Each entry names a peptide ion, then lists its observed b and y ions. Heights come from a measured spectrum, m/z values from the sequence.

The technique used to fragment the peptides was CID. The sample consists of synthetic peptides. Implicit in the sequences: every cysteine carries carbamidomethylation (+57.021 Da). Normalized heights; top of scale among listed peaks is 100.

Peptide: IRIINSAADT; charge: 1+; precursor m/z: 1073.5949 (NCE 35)
377.167 1 y4
383.277 1 b3
464.199 1 y5
496.361 1 b4
578.242 1 y6
610.404 2 b5
691.326 1 y7
697.436 1 b6
768.473 1 b7
804.410 1 y8
839.510 3 b8
954.537 100 b9
960.511 1 y9

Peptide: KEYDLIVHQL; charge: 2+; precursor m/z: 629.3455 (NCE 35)
258.145 3 b2
260.160 9 y2
305.190 1 y5++
325.163 1 b5++
397.219 31 y3
419.245 1 y7++
421.208 4 b3
431.239 1 b7++
496.288 23 y4
499.769 21 b8++
536.235 21 b4
563.798 100 b9++
565.298 1 y9++
609.372 18 y5
649.319 9 b5
722.456 21 y6
762.403 22 b6
837.483 9 y7
861.472 39 b7
998.531 49 b8
1000.546 24 y8
1126.589 1 b9
1129.589 24 y9

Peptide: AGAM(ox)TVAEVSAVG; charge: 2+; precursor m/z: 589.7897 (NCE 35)
175.108 7 y2
200.103 1 b3
246.145 3 y3
333.177 39 y4
347.138 1 b4
432.245 18 y5
448.186 4 b5
547.254 23 b6
561.288 54 y6
618.292 18 b7
632.325 26 y7
731.393 3 y8
747.334 23 b8
832.441 3 y9
846.403 100 b9
933.435 8 b10
979.477 1 y10
1004.472 61 b11
1050.514 1 y11
1107.535 1 y12

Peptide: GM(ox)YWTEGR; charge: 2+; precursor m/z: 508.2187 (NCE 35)
175.119 1 y1
205.064 28 b2
232.140 12 y2
361.183 16 y3
368.127 27 b3
406.190 3 y6++
462.231 49 y4
479.708 6 y7++
554.207 23 b4
648.310 57 y5
655.254 8 b5
784.297 7 b6
811.373 100 y6
841.319 1 b7
958.409 1 y7

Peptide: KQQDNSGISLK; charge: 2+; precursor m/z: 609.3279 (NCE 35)
257.161 7 b2
259.171 1 y5++
260.197 9 y2
347.229 40 y3
351.164 1 b6++
379.675 1 b7++
385.219 3 b3
417.222 1 y8++
436.217 1 b8++
460.313 4 y4
479.733 3 b9++
481.251 1 y9++
500.246 42 b4
517.334 13 y5
536.275 100 b10++
545.280 27 y10++
604.366 4 y6
614.289 1 b5
701.321 5 b6
718.409 63 y7
758.343 5 b7
833.436 30 y8
871.427 19 b8
958.459 14 b9
961.495 54 y9
1071.543 24 b10
1089.553 42 y10

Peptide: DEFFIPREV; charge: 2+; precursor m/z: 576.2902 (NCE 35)
245.077 10 b2
247.129 1 y2
250.645 1 y4++
307.187 1 y5++
380.721 1 y6++
392.145 14 b3
403.230 1 y3
453.229 1 b7++
454.255 12 y7++
500.283 100 y4
517.751 2 b8++
539.214 24 b4
613.367 26 y5
652.298 50 b5
749.350 1 b6
760.435 21 y6
905.452 1 b7
907.504 10 y7
1034.494 1 b8

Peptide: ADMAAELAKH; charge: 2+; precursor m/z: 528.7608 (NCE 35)
156.077 16 y1
187.071 2 b2
284.172 5 y2
299.171 1 y5++
318.112 16 b3
334.690 2 y6++
355.209 11 y3
370.208 9 y7++
389.149 11 b4
435.729 100 y8++
451.226 1 b9++
460.186 10 b5
468.293 18 y4
493.242 18 y9++
589.229 8 b6
597.336 24 y5
668.373 51 y6
702.313 37 b7
739.410 36 y7
773.350 38 b8
870.450 9 y8
901.445 9 b9
985.477 1 y9

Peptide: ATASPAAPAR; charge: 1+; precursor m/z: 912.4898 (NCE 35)
331.161 3 b4
343.209 17 y3
414.246 23 y4
428.214 2 b5
485.283 7 y5
499.251 15 b6
570.288 45 b7
582.336 100 y6
667.341 4 b8
669.368 28 y7
738.378 4 b9
740.405 25 y8
841.453 7 y9

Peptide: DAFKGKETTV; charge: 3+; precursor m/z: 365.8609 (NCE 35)
118.086 35 y1
187.071 17 b2
219.134 41 y2
260.132 1 b5++
289.163 15 y5++
317.674 24 y6++
320.182 7 y3
324.179 10 b6++
334.140 100 b3
381.721 1 y7++
388.701 1 b7++
439.224 2 b8++
449.224 2 y4
455.256 49 y8++
462.235 4 b4
489.748 55 b9++
490.774 49 y9++
519.256 27 b5
577.319 1 y5
634.341 3 y6
647.351 1 b6

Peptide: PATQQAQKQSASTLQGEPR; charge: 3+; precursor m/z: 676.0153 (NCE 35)
270.145 3 b3
272.172 33 y2
293.651 1 y5++
350.193 2 y6++
398.203 5 b4
401.214 6 y3
427.230 1 b8++
444.233 2 y8++
458.236 41 y4
479.751 1 y9++
491.259 10 b9++
523.267 1 y10++
526.262 15 b5
534.775 8 b10++
570.294 18 b11++
586.294 52 y5
587.297 19 y11++
597.299 11 b6
613.810 10 b12++
651.344 7 y12++
664.334 100 b13++
699.378 28 y6
715.373 2 y13++
720.876 16 b14++
725.358 24 b7
750.892 9 y14++
784.905 38 b15++
800.426 18 y7
813.416 9 b16++
814.921 3 y15++
853.453 10 b8
877.937 48 b17++
878.950 14 y16++
887.458 41 y8
926.463 2 b18++
929.474 20 y17++
958.495 12 y9
964.993 3 y18++
981.511 4 b9
1045.527 11 y10
1068.543 2 b10
1139.580 4 b11
1173.586 4 y11
1226.612 2 b12
1301.681 1 y12
1327.660 1 b13
1440.744 1 b14